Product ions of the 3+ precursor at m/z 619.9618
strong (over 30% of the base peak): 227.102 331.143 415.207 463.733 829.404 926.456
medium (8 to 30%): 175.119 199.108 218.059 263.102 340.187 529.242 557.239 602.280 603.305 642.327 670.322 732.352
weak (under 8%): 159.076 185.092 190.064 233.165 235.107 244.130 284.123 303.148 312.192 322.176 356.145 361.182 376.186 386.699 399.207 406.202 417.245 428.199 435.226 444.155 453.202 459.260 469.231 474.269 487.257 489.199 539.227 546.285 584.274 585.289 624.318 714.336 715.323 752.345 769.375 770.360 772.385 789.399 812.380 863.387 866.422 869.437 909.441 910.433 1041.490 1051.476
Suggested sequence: C(cam)GLPEIFDPPEELE(cam)R
ID confidence: 0.65
Other possibilities: C(cam)GLPEIFDPPEE(cam)LER (prob. 0.05); something unlisted (prob. 0.30)
Measured neutral mass: 1856.864 Da
Explained peaks, taking the likeliest candidate:
- y(1) +R, 175.12
- y(2) +E(cam), 361.18
- y(3) +L, 474.27
- y(4) +E, 603.31
- y(5) +E, 732.35
- y(6) +P, 829.40
- y(6)(2+), 415.21
- y(7) +P, 926.46
- y(7)(2+), 463.73
- y(8) +D, 1041.49
- b(2) +C(cam)G, 218.06
- b(3) +L, 331.14
- b(4) +P, 428.20
- b(5) +E, 557.24
- b(6) +I, 670.32
- y(5)-H2O, 714.34
- y(5)-NH3, 715.32
- y(6)-NH3, 812.38
- y(6)-H2O(2+), 406.20
- b(5)-H2O, 539.23
- a(2), 190.06
- a(3), 303.15
- a(5), 529.24
- a(6), 642.33
- int(PE-CO), 199.11
- int(PE), 227.10
- int(FD-CO), 235.11
- int(FD), 263.10
- int(LPE-H2O), 322.18
- int(LPE), 340.19
- int(PEE), 356.15
- int(IFD), 376.19
- int(PPEE), 453.20
- int(PEEL), 469.23
- int(PEIF), 487.26
- int(PEIFD), 602.28
- int(PPEELE(cam)), 752.35

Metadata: Organism: Homo sapiens. Sample details: strain: HEK293T; material: cells; treatment: paclitaxel (mitotic arrest); time: mitosis; medium: DMEM with 10% fetal bovine serum; extract: anti-FLAG immunoprecipitation, in-gel digest. Peptides were generated by digestion with trypsin. Fragmentation by HCD; spectra measured on Q Exactive HF.